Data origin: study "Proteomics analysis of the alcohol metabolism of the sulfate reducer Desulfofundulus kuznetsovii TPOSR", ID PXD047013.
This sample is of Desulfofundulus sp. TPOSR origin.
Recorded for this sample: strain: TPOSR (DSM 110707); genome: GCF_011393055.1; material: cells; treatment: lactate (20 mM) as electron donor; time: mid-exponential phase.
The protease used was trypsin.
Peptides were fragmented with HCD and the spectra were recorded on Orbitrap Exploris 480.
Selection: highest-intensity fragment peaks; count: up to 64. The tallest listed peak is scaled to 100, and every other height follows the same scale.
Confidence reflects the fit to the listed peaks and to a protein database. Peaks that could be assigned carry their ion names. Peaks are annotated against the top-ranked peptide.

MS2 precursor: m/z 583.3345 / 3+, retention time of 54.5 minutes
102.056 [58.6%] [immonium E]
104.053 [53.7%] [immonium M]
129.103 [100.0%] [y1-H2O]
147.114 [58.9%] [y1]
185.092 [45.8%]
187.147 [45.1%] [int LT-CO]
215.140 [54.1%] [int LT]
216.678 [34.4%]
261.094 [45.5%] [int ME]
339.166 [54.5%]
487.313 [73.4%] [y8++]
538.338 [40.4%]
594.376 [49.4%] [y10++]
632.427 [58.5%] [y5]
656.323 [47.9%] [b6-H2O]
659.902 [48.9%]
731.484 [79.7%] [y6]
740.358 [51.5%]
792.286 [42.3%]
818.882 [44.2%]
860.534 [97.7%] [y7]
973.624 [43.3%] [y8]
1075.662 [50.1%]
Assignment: QTAMELTIEVLKMLK [probable, 90%]
Elemental formula: C77H138N18O23S2
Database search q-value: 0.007
Measured neutral mass: 1746.982 Da
Residues whose order the peaks leave open: Q1-E5, L6-T7, L11-L14